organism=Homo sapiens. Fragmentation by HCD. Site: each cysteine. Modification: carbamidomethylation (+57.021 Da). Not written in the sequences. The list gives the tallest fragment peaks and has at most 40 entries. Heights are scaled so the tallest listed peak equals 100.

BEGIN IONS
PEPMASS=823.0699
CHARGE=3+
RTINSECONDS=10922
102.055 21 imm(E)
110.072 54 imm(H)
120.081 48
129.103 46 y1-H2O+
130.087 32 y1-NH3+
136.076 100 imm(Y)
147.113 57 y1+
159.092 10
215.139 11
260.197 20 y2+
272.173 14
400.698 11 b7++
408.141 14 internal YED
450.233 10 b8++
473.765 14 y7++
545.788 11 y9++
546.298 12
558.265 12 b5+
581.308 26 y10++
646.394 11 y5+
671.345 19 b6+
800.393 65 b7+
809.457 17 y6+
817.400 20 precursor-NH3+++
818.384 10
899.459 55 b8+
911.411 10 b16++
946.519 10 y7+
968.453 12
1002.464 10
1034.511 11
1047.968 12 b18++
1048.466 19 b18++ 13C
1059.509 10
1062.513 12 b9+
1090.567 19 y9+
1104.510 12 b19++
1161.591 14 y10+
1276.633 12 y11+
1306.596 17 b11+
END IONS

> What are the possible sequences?
  RQEGSIEVYEDAGSHYLCLLK - 99%

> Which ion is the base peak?
The annotation at m/z 136.076 is imm(Y), which stands for the immonium ion of tyrosine.

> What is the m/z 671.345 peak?
The identity of the m/z 671.345 peak is b6+: the first 6 residues (RQEGSI), charge 1+.

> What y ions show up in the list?
y1, y2, y5, y6, y7, y9, y10 and y11.

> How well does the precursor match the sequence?
Taking 823.0689 as the calculated m/z, the error equals +1.2 ppm.